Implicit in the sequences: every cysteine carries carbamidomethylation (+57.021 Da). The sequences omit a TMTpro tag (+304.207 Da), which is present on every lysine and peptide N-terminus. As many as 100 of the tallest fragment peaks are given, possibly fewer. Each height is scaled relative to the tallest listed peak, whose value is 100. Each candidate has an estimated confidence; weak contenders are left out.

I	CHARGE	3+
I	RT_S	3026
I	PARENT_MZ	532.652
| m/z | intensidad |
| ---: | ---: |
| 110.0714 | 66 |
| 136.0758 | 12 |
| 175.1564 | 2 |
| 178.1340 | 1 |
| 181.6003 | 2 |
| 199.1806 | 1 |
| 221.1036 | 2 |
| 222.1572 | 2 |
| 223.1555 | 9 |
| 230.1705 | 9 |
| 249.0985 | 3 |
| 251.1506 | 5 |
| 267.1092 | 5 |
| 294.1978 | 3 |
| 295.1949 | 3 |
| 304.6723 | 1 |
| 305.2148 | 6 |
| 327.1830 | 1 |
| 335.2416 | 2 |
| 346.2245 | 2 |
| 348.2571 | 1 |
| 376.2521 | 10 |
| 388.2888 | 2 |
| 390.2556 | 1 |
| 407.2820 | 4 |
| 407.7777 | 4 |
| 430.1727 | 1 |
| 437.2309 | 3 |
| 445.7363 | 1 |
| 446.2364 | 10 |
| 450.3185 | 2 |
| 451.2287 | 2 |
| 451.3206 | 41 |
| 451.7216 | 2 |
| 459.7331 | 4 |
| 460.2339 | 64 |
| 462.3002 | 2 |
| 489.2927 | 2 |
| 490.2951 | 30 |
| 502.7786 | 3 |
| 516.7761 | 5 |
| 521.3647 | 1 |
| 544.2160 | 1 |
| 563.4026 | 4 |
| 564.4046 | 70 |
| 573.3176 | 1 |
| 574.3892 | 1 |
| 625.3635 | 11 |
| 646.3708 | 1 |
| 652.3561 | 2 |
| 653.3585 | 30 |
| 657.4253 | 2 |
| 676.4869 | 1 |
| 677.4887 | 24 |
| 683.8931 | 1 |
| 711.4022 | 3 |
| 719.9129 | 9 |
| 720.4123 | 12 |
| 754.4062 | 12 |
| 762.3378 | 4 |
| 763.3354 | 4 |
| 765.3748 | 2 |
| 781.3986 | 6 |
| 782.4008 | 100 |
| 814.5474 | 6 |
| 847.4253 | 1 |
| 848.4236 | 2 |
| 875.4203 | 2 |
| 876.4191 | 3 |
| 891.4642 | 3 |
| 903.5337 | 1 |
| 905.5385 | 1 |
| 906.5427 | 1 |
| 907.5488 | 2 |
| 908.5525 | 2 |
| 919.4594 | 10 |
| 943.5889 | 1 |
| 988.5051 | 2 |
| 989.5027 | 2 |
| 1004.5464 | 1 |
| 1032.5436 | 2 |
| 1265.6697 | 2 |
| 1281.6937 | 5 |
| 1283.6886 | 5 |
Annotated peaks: 110.0714 imm. H | 136.0758 imm. Y | 223.1555 int(HI-28) | 249.0985 int(EH-18) | 251.1506 int(HI) | 267.1092 int(EH) | 305.2148 intact tag | 348.2571 a1 | 376.2521 b1 | 407.7777 y4(2+) | 430.1727 int(YEH) | 451.2287 b5-18(2+) | 451.3206 y1 | 451.7216 b5-17(2+) | 460.2339 b5(2+) | 462.3002 a2 | 490.2951 b2 | 516.7761 b6(2+) | 544.2160 int(NYEH) | 564.4046 y2 | 573.3176 b7(2+) | 625.3635 a3 | 653.3585 b3 | 677.4887 y3 | 754.4062 a4 | 765.3748 b4-17 | 782.4008 b4 | 814.5474 y4 | 891.4642 a5 | 919.4594 b5 | 943.5889 y5 | 1004.5464 a6 | 1032.5436 b6
Ranked matches: {"ANYEHIIK": "confident"}
Modifications: only the fixed ones | Chemical formula: C61[13C]14H120N14[15N]4O19 | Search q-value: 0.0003 | From protein: Amine sulfotransferase (Sult3a1, O35403) | Residues: 231-238 | Protein's organism: Mus musculus | Measured neutral mass: 1594.934 Da

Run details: Source organism: Mus musculus. The sample: material: liver; mixed channels: liver from 8 mouse strains (129S1/SvImJ, A/J, C57BL/6J, CAST/EiJ, NOD/ShiLtJ, NZO/HlLtJ, PWK/PhJ, WSB/EiJ). The proteins underwent trypsin digestion. MS2 spectra: HCD, acquired on Orbitrap Eclipse.